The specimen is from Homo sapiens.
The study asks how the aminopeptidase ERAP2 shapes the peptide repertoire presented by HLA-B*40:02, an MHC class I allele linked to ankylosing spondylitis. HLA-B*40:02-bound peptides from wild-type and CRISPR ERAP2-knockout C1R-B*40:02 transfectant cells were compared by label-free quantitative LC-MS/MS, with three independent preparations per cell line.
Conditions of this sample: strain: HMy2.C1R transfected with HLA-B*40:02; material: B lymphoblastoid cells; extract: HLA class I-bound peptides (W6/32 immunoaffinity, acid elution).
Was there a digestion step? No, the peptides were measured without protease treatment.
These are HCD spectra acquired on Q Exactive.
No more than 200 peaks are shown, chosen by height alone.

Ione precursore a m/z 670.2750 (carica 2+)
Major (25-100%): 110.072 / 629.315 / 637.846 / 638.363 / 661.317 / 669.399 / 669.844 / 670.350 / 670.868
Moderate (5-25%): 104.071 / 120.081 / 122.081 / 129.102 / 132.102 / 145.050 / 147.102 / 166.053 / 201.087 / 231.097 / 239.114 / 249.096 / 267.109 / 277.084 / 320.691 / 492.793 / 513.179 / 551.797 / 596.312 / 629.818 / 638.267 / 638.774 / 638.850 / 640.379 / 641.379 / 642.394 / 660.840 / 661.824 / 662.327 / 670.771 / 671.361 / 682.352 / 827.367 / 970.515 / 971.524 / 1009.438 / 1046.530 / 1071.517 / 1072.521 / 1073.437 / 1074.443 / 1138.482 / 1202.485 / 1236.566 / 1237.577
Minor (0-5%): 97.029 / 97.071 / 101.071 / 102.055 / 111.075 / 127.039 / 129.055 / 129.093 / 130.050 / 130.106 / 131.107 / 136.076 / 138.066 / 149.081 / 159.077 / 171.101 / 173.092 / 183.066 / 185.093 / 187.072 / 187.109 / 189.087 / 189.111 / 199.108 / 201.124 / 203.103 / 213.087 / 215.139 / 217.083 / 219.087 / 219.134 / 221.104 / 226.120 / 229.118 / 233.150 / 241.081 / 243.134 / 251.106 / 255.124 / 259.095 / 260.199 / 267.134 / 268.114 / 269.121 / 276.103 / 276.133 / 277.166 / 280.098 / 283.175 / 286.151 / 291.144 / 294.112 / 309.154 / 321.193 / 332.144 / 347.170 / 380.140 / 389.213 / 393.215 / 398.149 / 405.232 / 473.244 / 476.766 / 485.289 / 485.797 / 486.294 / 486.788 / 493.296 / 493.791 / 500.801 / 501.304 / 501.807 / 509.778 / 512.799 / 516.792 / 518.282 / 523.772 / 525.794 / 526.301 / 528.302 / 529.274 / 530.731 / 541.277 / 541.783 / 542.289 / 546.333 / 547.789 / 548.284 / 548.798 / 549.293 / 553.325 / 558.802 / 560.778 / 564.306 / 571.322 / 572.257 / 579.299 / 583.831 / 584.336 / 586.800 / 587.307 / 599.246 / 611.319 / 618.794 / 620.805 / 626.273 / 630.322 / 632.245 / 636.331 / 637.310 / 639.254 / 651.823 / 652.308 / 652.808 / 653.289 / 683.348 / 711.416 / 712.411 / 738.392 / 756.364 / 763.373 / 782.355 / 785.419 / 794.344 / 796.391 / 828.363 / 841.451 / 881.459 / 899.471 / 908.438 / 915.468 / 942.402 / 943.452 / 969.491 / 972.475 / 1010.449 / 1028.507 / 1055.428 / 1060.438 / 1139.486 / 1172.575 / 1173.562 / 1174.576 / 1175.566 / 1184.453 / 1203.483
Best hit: HEMDIRYDNM[Oxidation]
Match confidence: secure, 99%
Close rivals: none found
Mods: oxidation on M10
Elemental formula: C54H82N16O20S2
Monoisotopic mass: 1338.5333 Da
Share of listed intensity explained: 17%
Bond coverage: 7 of 9
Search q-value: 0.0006
Precursor neutral mass: 1338.535 Da
Order not shown by the fragments: I5-R6, Y7-D8
Labelled peaks: y1 (166.053) | y2 (280.098) | y6 (827.367) | y7 (942.402) | y8 (1073.437) | y9 (1202.485) | b2 (267.109) | b3 (398.149) | b4 (513.179) | b6 (782.355) | b8++ (530.731) | y6-CH4SO (763.373) | y8-CH4SO (1009.438) | y8-H2O (1055.428) | y9-CH4SO (1138.482) | b2-H2O (249.096) | b3-H2O (380.140) | a2 (239.114) | internal-DIRY (548.284) | Imm-E (102.055) | Imm-H (110.072) | Imm-Y (136.076) | Imm-H iso1 (111.075) | b2 iso1 (268.114) | y6 iso1 (828.363) | y8-CH4SO iso1 (1010.449) | y8 iso1 (1074.443) | y9-CH4SO iso1 (1139.486) | y9 iso1 (1203.483)